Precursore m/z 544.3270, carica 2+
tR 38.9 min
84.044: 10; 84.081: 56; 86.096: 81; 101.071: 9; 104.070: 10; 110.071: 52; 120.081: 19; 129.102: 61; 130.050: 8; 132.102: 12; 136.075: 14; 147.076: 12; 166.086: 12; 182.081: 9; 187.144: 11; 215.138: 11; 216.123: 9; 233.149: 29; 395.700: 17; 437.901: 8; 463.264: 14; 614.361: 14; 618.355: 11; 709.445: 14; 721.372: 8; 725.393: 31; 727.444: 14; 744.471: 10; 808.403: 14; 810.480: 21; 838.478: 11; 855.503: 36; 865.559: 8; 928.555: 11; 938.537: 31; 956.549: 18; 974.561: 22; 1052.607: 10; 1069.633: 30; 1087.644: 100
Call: ITRKDIQTL, very strong, 99%
Formula: C47H86N14O15
Error: -0.2 ppm
Cleavages seen: 6 of 8
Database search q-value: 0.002
From protein: Sentrin-specific protease 1 (SENP1, Q9P0U3)
Protein positions: 452-460
Observed mass: 1086.639 Da
Stretches of unproven order: R3-D5
Peaks accounted for:
y1	132.102
y2	233.149
y8	974.561
b2	215.138
b5	614.361
b6	727.444
b7	855.503
b8	956.549
b7-NH3	838.478
b8-H2O	938.537
a2	187.144
a8	928.555
precursor	1087.644
imm(Q-NH3)	84.044
imm(K-NH3)	84.081
imm(L/I)	86.096
imm(Q)	101.071

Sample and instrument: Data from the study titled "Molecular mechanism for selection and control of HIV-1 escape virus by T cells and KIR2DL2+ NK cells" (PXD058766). The study covers Homo sapiens and Human immunodeficiency virus 1. Sample details: strain: CD4.221-C*12:02; material: B lymphoblastoid cells; treatment: HIV-1 NL4-3 infection; genotype: virus wild type; time: 3 days post infection; extract: HLA class I peptides (W6/32 immunoprecipitation); fraction: odd fraction pool. Enzyme: none (no digestion step). Analysis was carried out on Q Exactive HF.